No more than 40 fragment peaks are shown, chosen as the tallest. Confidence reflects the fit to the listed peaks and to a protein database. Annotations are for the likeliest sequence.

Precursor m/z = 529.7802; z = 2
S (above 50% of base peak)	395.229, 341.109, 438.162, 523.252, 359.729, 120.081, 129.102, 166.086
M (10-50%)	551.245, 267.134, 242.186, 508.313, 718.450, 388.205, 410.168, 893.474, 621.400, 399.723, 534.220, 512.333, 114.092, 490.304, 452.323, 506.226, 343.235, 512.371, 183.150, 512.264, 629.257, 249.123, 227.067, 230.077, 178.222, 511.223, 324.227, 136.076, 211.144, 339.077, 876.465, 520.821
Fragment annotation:
| m/z | ion |
|---|---|
| 120.081 | F immonium |
| 166.086 | y(1) |
| 183.150 | PL-28 internal |
| 211.144 | PL internal |
| 227.067 | b(2) |
| 230.077 | DN internal |
| 242.186 | LK internal |
| 249.123 | y(2)-18 |
| 267.134 | y(2) |
| 324.227 | PLL internal |
| 341.109 | b(3) |
| 343.235 | LKT internal |
| 359.729 | y(6)^2 |
| 388.205 | b(7)-17^2 |
| 395.229 | y(3) |
| 410.168 | a(4) |
| 438.162 | b(4) |
| 452.323 | PLLK internal |
| 490.304 | y(4)-18 |
| 508.313 | y(4) |
| 523.252 | a(5) |
| 534.220 | b(5)-17 |
| 551.245 | b(5) |
| 621.400 | y(5) |
| 718.450 | y(6) |
| 893.474 | b(8) |
Peptide call: [Gln->pyro-Glu]-QDNPLLKTF - 0.99
Modified residues: cyclisation to pyroglutamate on the N-terminus
Monoisotopic mass: 1057.5444 Da
Mass error: +1.4 ppm
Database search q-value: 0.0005
Protein's organism: Homo sapiens
Residues the ladder does not order: Q1-D2

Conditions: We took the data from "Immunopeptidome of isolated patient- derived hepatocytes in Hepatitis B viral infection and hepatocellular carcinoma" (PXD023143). The sample analysed here came from Homo sapiens. The sample: extract: HLA-I bound peptides (immunoprecipitation). The analysis was done without digesting the sample with a protease. Run on Orbitrap Fusion Lumos, fragmented with HCD.